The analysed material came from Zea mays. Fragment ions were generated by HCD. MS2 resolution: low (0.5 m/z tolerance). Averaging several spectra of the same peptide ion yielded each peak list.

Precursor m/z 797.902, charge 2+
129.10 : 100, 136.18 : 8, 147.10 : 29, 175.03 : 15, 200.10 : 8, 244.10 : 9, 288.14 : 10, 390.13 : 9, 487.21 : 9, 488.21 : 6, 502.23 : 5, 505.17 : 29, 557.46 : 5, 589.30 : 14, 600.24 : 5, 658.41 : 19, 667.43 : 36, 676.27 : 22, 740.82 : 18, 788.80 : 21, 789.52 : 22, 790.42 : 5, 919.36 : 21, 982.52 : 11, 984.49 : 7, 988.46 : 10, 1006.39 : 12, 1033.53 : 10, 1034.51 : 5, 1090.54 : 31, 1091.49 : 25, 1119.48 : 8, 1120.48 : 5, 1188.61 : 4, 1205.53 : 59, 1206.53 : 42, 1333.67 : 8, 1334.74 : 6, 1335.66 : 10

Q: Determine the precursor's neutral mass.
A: Neutral mass = 2 × (m/z − 1.00728) = 1593.789 Da.

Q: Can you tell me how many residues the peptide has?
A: Residue count: 15.

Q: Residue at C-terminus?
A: The residue is lysine (K).

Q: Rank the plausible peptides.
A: GGFKDGDEISLESLK (99%)

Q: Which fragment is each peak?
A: [(129.10, "y1-H2O"), (1205.53, "y11"), (1206.53, "y11 13C"), (667.43, "y12 2+"), (1090.54, "y10"), (505.17, "b5"), (147.10, "y1"), (1091.49, "y10 13C"), (676.27, "y6"), (919.36, "b9"), (788.80, "precursor-H2O 2+"), (658.41, "y6-H2O or y12-H2O 2+"), (740.82, "y13 2+"), (589.30, "y5"), (1006.39, "b10"), (988.46, "b10-H2O"), (1033.53, "y9"), (1335.66, "b13"), (390.13, "b4"), (244.10, "b3-H2O"), (487.21, "b5-H2O"), (1119.48, "b11"), (1333.67, "y12"), (1334.74, "y12 13C"), (1120.48, "b11 13C"), (1034.51, "y9 13C"), (1188.61, "y11-NH3")]

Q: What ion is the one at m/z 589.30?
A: Peak m/z 589.30 -> y5: the last 5 residues (LESLK), charge 1+.